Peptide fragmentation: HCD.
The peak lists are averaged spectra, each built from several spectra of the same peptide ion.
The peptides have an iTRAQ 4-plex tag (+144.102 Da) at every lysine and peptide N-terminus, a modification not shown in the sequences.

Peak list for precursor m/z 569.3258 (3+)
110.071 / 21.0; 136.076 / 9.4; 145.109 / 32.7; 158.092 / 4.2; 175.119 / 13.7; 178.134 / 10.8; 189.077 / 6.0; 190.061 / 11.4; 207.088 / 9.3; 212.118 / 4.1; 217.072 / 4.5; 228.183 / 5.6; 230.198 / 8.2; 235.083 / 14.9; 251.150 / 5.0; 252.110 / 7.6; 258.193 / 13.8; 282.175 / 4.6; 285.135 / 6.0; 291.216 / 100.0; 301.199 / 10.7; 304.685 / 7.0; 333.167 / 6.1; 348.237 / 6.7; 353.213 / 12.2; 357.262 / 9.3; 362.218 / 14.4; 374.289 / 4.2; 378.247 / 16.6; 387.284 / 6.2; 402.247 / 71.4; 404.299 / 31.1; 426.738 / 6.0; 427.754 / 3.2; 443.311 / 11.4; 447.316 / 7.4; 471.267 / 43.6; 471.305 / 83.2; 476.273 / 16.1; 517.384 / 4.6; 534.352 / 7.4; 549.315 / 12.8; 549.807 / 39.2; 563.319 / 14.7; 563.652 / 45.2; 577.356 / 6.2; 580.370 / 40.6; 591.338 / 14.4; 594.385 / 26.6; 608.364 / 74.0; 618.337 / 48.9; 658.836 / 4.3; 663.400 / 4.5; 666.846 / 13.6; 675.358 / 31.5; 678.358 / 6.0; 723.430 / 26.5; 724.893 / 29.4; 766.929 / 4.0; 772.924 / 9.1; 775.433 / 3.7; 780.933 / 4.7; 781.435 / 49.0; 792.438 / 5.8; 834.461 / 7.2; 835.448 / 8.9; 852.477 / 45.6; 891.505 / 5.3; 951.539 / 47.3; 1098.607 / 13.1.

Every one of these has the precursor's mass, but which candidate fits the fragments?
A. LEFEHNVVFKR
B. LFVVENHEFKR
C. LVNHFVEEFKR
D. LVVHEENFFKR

C
Matched b and y ions stand at 5 for A, 7 for B, 20 for C and 7 for D.

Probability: 99%
Assigned peaks: 110.071 is H immonium, 145.109 is intact tag, 158.092 is y1-NH3, 175.119 is y1, 230.198 is a1, 252.110 is internal NH, 258.193 is b1, 285.135 is internal HF, 304.685 is b4 2+, 353.213 is y4-H2O 2+, 357.262 is b2, 362.218 is y4 2+, 426.738 is y5 2+, 427.754 is b6 2+, 443.311 is a3, 447.316 is y2, 471.305 is b3, 476.273 is y6 2+, 549.315 is internal EFK, 549.807 is y7 2+, 563.319 is p-H2O 3+, 563.652 is p-NH3 3+, 577.356 is y3-NH3, 580.370 is a4, 591.338 is b4-NH3, 594.385 is y3, 608.364 is b4, 618.337 is y8 2+, 666.846 is y9-NH3 2+, 675.358 is y9 2+, 678.358 is internal EEFK, 723.430 is y4, 724.893 is y10 2+, 834.461 is y5-H2O, 835.448 is y5-NH3, 852.477 is y5, 951.539 is y6, 1098.607 is y7